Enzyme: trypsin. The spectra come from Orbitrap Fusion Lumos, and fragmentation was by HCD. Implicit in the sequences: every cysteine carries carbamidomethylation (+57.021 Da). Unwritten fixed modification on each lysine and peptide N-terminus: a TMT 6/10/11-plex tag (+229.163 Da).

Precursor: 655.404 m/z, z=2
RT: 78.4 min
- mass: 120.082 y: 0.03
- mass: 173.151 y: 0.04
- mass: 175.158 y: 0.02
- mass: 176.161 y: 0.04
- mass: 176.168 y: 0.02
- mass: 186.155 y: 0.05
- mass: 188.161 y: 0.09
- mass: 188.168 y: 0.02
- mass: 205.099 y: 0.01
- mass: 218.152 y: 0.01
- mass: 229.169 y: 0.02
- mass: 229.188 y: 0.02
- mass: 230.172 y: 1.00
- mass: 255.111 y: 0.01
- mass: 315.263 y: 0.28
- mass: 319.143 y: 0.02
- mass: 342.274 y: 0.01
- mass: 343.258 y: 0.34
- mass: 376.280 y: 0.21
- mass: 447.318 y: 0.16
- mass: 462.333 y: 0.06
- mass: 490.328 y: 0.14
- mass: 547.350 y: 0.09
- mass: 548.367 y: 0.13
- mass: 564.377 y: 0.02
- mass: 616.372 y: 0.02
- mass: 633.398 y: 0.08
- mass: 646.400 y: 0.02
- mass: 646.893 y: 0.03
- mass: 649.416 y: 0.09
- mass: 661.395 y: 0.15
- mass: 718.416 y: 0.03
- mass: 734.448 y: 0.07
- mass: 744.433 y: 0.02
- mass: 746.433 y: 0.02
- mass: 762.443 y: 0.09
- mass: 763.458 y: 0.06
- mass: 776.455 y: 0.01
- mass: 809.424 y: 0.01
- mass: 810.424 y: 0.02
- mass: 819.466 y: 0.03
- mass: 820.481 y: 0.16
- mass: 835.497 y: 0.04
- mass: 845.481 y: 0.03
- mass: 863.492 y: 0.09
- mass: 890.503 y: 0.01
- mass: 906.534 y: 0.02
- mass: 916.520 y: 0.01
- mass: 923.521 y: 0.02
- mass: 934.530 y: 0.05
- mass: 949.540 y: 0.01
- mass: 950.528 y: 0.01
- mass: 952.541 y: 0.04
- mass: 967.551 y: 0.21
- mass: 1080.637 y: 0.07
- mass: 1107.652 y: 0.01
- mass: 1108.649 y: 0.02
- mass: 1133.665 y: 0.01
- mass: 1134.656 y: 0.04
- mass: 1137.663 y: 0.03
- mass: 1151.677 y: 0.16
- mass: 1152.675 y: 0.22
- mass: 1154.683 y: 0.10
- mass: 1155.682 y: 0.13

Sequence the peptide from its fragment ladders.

Precursor m/z 655.404, charge 2+, neutral mass 1308.793 Da.

With water plus a proton (19.018) as the starting point, the y ladder from the C-terminus reads:
y1 376.280: +357.262 = K(+229.16)
y2 447.318: +71.038 = A
y3 548.367: +101.049 = T
y4 649.416: +101.049 = T
y5 763.458: +114.042 = N
y6 820.481: +57.023 = G
y7 967.551: +147.070 = F
Final y -> MH+: 342.25 = L/I with the terminal +229.16

b-ion ladder, read starting at the N-terminus, from a single proton (1.007):
b1 343.258: +342.251 = L/I with the terminal +229.16
b2 490.328: +147.070 = F
b3 547.350: +57.022 = G
b4 661.395: +114.045 = N
b5 762.443: +101.048 = T
b6 863.492: +101.049 = T
b7 934.530: +71.038 = A
Remaining mass between the last b ion and MH+ - H2O: 357.26 = K(+229.16)

This spectrum was matched to LFGNTTAK, which has a computed mass of 1308.781 Da. Note that the steps do not separate L from I.

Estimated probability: 99%
Peak identities: 376.280 [y1 +K], 447.318 [y2 +A], 548.367 [y3 +T], 649.416 [y4 +T], 763.458 [y5 +N], 820.481 [y6 +G], 967.551 [y7 +F], 343.258 [b1 +L], 490.328 [b2 +F], 547.350 [b3 +G], 661.395 [b4 +N], 762.443 [b5 +T], 863.492 [b6 +T], 934.530 [b7 +A], 746.433 [y5-NH3], 949.540 [y7-H2O], 950.528 [y7-NH3], 744.433 [b5-H2O], 845.481 [b6-H2O], 916.520 [b7-H2O], 315.263 [a1], 462.333 [a2], 633.398 [a4], 734.448 [a5], 835.497 [a6], 906.534 [a7], 646.400 [precursor-H2O++], 646.893 [precursor-NH3++], 205.099 [internal-FG], 319.143 [internal-FGN], 120.082 [imm(F)], 230.172 [cleaved tag]